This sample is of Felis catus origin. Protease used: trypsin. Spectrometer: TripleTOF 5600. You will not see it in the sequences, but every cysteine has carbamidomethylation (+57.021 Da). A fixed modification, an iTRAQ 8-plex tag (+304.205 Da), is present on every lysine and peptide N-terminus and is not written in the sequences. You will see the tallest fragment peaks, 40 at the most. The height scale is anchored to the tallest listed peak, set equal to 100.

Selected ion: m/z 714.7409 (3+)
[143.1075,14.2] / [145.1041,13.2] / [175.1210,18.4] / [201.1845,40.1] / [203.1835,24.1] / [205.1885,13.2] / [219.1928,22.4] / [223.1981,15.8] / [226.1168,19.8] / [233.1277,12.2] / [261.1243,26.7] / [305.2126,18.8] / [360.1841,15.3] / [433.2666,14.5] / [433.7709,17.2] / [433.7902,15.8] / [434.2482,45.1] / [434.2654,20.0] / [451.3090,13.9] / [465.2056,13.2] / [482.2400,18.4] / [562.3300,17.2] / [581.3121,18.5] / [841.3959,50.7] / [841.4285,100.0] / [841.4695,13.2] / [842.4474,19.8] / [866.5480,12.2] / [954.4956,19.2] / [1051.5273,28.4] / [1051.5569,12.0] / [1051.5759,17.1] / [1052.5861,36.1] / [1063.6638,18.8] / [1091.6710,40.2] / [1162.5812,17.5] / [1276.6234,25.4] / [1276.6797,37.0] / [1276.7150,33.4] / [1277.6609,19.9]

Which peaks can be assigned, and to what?
y1 +R 175.1210, y4 +YGS 482.2400, y5 +V 581.3121, y7 +PY 841.4285, y8 +I 954.4956, y9 +P 1051.5569, y11 +PQ 1276.6797, b1 +E 434.2482, b2 +K 866.5480, b2^2+ 433.7902, b4 +PQ 1091.6710, y4-NH3 465.2056, y10-NH3 1162.5812, cleaved tag 305.2126

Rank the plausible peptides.
EKPQPIPYVYGSR
Estimated confidence: 99%